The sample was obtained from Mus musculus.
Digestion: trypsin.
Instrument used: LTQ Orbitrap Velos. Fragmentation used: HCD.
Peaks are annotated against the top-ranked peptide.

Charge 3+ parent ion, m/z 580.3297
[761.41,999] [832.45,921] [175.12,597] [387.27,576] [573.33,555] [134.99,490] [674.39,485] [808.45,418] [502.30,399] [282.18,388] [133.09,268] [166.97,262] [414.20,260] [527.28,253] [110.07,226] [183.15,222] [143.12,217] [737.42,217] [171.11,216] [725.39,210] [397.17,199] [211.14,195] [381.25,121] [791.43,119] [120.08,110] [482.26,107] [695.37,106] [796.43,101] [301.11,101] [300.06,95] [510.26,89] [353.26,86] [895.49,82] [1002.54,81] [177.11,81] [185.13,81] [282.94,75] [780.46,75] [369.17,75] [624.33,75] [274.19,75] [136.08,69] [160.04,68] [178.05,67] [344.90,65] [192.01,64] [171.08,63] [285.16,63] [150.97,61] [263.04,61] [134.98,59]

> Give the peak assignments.
175.12 y1+ +R; 274.19 y2+ +V; 387.27 y3+ +L; 502.30 y4+ +D; 573.33 y5+ +A; 674.39 y6+ +T; 761.41 y7+ +S; 832.45 y8+ +A; 171.11 b2+ +LG; 285.16 b3+ +N; 414.20 b4+ +E; 527.28 b5+ +L; 624.33 b6+ +P; 737.42 b7+ +L; 808.45 b8+ +A; 397.17 b4-NH3+; 510.26 b5-NH3+; 791.43 b8-NH3+; 143.12 a2+; 780.46 a8+; 183.15 int(LP-CO); 185.13 int(LA); 211.14 int(LP); 282.18 int(PLA); 301.11 int(GNE); 381.25 int(PLAV)

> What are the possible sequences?
LGNELPLAVASTADLVR (prob. 99%)

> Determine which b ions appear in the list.
b2, b3, b4, b5, b6, b7 and b8.

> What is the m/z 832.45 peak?
m/z 832.45 = y8+; the last 8 residues (ASTADLVR), charge 1+.